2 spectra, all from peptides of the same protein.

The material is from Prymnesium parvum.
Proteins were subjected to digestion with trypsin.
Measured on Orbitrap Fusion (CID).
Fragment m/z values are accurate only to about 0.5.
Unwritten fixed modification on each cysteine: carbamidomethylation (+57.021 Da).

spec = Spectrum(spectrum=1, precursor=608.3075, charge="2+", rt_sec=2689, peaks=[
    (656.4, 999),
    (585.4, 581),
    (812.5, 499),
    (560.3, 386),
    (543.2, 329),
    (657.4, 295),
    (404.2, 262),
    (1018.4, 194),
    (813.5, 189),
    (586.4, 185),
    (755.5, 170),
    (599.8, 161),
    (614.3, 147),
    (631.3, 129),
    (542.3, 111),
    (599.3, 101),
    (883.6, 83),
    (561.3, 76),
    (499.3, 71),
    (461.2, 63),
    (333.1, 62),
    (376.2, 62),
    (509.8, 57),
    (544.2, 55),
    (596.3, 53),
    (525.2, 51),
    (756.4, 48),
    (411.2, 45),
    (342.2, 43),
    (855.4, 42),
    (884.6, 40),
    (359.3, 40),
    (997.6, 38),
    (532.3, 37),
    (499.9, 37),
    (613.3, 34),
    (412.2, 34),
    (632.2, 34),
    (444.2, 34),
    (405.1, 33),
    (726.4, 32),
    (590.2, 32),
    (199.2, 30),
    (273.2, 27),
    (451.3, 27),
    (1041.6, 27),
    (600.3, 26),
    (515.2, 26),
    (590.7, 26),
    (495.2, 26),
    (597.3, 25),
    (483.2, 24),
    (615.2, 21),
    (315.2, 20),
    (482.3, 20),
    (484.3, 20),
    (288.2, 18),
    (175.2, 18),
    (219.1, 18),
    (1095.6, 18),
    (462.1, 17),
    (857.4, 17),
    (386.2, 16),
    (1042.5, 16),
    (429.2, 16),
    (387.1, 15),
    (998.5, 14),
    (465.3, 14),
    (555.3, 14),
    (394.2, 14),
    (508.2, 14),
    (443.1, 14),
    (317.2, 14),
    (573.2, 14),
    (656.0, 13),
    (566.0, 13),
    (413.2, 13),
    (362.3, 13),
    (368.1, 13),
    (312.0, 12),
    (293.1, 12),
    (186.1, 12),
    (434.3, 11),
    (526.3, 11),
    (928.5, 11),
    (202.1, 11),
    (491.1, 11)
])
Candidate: MSNAGVAPEAIR, high, 99%
Peaks accounted for: y3+ at 359.3; y5+ at 585.4; y6+ at 656.4; y7+ at 755.5; y8+ at 812.5; y9+ at 883.6; y10+ at 997.6; y10++ at 499.3; b3+ at 333.1; b4+ at 404.2; b5+ at 461.2; b6+ at 560.3; b7+ at 631.3; b11+ at 1041.6; y3-NH3+ at 342.2; b3-H2O+ at 315.2; b5-NH3+ at 444.2; b6-H2O+ at 542.3; b7-H2O+ at 613.3; b7-NH3+ at 614.3; a4+ at 376.2; a6+ at 532.3; b6-NH3+ or y11++ at 543.2; precursor-H2O++ at 599.3; b4+ iso1 at 405.1; b5+ iso1 at 462.1; b6+ iso1 at 561.3; y5+ iso1 at 586.4; b7-NH3+ iso1 at 615.2; b7+ iso1 at 632.2; y6+ iso1 at 657.4; y7+ iso1 at 756.4; y8+ iso1 at 813.5; y9+ iso1 at 884.6; y10+ iso1 at 998.5; b11+ iso1 at 1042.5

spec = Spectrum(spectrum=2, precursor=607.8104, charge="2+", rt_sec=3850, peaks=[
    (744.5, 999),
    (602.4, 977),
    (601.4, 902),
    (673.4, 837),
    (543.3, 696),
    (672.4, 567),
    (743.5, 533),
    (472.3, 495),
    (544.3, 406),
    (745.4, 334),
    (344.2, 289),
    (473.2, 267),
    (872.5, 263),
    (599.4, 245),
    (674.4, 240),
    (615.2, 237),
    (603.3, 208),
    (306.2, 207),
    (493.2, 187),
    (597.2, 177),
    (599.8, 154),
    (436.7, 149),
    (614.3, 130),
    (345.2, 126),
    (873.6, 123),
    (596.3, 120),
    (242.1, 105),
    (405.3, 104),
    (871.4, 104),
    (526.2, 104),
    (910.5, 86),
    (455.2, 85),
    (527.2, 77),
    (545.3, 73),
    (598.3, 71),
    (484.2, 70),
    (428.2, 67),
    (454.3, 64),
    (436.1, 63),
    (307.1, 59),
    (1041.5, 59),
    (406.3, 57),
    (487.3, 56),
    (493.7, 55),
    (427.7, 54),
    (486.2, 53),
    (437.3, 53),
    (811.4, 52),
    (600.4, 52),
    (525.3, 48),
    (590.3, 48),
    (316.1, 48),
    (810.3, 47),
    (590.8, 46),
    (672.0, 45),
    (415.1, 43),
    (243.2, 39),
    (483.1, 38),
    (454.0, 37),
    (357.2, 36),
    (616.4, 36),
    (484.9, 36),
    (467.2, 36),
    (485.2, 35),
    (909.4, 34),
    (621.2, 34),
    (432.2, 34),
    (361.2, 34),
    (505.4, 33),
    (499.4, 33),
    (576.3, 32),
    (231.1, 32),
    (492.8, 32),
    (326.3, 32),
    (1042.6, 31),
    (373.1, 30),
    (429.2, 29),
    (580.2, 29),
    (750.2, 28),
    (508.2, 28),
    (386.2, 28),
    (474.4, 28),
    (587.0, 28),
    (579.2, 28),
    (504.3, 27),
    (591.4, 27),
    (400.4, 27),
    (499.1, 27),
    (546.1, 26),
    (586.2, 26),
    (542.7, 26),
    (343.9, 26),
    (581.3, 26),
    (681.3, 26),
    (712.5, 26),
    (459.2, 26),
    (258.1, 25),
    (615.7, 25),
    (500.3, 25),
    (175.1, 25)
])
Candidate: DDLQAAPVVMR, high, 99%
Peaks accounted for: y1+ at 175.1; y2+ at 306.2; y3+ at 405.3; y4+ at 504.3; y5+ at 601.4; y6+ at 672.4; y7+ at 743.5; y8+ at 871.4; b2+ at 231.1; b3+ at 344.2; b4+ at 472.3; b5+ at 543.3; b6+ at 614.3; b9+ at 909.4; b3-H2O+ at 326.3; b4-H2O+ at 454.3; b4-NH3+ at 455.2; b5-H2O+ at 525.3; b5-NH3+ at 526.2; b6-H2O+ at 596.3; b6-NH3+ at 597.2; b6-NH3+ iso1 at 598.3

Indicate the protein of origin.
phosphoenolpyruvate carboxylase (AB1Y20_013305, A0AB34IN59).

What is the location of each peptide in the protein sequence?
MSNAGVAPEAIR (132-143), DDLQAAPVVMR (568-578).

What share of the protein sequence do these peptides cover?
They account for 23 of the protein's 947 residues (2%).